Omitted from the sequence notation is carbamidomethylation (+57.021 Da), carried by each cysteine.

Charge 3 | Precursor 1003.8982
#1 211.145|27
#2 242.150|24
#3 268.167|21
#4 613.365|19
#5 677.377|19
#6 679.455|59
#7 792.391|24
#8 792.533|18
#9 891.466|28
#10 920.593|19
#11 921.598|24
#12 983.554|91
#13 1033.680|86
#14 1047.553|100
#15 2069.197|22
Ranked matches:
  LGAKPLVIQLPIGAESDFIGVVDLIEM[+15.9949]R, 0.90
Chemical formula: C137H229N33O40S; Error: +3.6 ppm; Cleavages seen: 9 of 27; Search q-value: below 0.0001; Neutral mass: 3008.673 Da; Stretches of unproven order: L1-A3, K4-V7, P11-I19, G20-V21, L24-R28
Peaks accounted for: internal PL 211.145 | b3 242.150 | internal PIG 268.167 | y5-CH4SO 613.365 | y5 677.377 | b7 679.455 | y6 792.391 | b8 792.533 | y7 891.466 | b9 920.593 | y9-CH4SO 983.554 | b10 1033.680 | y9 1047.553

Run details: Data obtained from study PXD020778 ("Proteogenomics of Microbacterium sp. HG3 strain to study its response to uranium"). The sample material stems from Microbacterium sp. Sample details: strain: HG3. Protease for the digest: trypsin. The measurements were made on Q Exactive HF.